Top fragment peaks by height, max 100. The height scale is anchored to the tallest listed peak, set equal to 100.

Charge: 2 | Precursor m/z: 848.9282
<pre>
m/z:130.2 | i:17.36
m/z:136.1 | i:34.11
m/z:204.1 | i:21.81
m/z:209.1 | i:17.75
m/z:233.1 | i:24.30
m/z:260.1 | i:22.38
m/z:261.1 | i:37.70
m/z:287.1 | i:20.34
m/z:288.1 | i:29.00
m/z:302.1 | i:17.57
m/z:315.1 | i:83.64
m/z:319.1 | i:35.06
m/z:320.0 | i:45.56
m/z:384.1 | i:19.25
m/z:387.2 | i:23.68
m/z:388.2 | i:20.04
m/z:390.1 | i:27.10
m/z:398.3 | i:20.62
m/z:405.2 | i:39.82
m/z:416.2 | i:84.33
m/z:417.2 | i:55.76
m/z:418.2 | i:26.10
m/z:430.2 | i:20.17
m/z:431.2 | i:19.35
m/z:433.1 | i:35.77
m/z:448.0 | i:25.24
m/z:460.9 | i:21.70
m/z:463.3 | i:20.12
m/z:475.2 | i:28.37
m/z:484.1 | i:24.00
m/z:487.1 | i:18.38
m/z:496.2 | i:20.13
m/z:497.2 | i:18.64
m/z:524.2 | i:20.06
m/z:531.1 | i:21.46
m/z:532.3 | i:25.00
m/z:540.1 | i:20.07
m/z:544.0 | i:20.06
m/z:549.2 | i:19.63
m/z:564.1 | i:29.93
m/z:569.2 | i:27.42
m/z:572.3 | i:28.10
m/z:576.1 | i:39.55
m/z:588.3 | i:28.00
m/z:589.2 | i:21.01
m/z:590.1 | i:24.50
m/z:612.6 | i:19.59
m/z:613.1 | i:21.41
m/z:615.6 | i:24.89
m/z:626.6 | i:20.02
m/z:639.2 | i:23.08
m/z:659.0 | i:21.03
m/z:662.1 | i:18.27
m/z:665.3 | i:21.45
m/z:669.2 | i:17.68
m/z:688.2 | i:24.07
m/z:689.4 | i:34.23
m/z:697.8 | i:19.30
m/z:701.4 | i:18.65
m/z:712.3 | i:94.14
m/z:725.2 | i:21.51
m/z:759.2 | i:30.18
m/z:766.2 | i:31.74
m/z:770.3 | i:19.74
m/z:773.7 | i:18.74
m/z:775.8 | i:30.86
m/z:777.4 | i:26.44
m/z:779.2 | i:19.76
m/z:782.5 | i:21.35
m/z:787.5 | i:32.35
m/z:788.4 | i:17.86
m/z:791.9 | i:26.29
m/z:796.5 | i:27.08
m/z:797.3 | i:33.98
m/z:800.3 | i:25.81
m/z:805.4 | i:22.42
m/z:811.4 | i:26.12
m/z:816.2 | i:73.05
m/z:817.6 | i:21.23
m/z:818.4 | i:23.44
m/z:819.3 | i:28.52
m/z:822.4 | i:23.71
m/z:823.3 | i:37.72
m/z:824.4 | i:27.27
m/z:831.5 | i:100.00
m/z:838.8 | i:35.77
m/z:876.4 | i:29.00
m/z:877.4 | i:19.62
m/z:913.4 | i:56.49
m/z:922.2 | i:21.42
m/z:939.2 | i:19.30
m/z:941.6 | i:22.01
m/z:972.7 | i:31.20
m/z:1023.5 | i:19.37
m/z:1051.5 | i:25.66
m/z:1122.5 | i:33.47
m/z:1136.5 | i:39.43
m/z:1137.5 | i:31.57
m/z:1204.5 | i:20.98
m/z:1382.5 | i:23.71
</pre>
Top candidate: N(+0.98)GM(+15.99)LQPHNVIFNPAK
Estimated confidence: 90%
Mods: deamidation on N1 and oxidation on M3
Molecular formula: C75H117N21O22S
Monoisotopic mass: 1695.8403 Da
Error: +0.9 ppm
Explained intensity: 13%
Backbone bonds with an ion: 8 of 14
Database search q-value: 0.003
Order not shown by the fragments: N1-M3, P6-N8, F11-N12, P13-A14
Fragment annotation: y3 at 315.1 | y5 at 576.1 | y6 at 689.4 | y7 at 788.4 | y10 at 1136.5 | b3 at 320.0 | b4 at 433.1 | b12 at 1382.5 | b14 2+ at 775.8 | y10 M+1 at 1137.5

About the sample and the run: In terms of species, the sample is from Trichodesmium erythraeum IMS101. The sample: strain: IMS101. Digest: trypsin. Spectra from Orbitrap Fusion. Fragment tolerance: 0.5 m/z.